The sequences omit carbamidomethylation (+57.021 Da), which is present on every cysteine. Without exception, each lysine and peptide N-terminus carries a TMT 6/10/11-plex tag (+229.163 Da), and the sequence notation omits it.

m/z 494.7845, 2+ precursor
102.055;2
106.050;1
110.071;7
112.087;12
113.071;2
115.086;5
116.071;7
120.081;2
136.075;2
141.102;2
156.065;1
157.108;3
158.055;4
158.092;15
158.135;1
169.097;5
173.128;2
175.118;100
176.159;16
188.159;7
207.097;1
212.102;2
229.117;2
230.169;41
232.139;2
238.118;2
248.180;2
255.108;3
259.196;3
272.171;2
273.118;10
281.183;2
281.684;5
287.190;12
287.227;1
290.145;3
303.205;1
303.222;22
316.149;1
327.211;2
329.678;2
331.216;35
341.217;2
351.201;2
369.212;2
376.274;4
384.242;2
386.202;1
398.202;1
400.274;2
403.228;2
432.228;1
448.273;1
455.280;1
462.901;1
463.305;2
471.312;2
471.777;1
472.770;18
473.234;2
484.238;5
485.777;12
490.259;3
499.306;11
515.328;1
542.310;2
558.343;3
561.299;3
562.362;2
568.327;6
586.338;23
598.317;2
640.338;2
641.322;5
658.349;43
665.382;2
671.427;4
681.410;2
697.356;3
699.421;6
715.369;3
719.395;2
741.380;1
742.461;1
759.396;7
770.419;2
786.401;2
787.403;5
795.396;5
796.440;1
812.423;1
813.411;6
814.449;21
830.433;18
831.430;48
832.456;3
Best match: TPASLDR
Posterior probability: 0.98
Elemental formula: C39[13C]4H74N11[15N]O14 | Calculated mass: 987.5552 Da | Precursor error: -0.8 ppm | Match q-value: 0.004 | Observed mass: 987.554 Da
Marked peaks: 112.087 [imm. R-17]; 141.102 [int. PA-28]; 157.108 [y1-18]; 158.092 [y1-17]; 169.097 [int. PA]; 175.118 [y1]; 229.117 [int. LD]; 230.169 [tag ion]; 273.118 [y2-17]; 290.145 [y2]; 303.222 [a1]; 316.149 [int. SLD]; 329.678 [y6^2]; 331.216 [b1]; 369.212 [int. PASL]; 386.202 [y3-17]; 400.274 [a2]; 403.228 [y3]; 471.312 [a3]; 473.234 [y4-17]; 484.238 [int. PASLD]; 485.777 [prec-18^2]; 490.259 [y4]; 499.306 [b3]; 558.343 [a4]; 561.299 [y5]; 568.327 [b4-18]; 586.338 [b4]; 640.338 [y6-18]; 641.322 [y6-17]; 658.349 [y6]; 671.427 [a5]; 681.410 [b5-18]; 699.421 [b5]; 796.440 [b6-18]; 814.449 [b6]

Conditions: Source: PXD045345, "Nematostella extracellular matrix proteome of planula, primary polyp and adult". Organism of origin: Nematostella vectensis. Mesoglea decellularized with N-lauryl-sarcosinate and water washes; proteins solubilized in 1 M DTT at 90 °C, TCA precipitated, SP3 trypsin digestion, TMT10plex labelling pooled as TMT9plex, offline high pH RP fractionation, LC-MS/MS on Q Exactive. The sample: material: decellularized mesoglea (extracellular matrix). Peptides were produced with trypsin as the protease. The spectra were recorded on Q Exactive.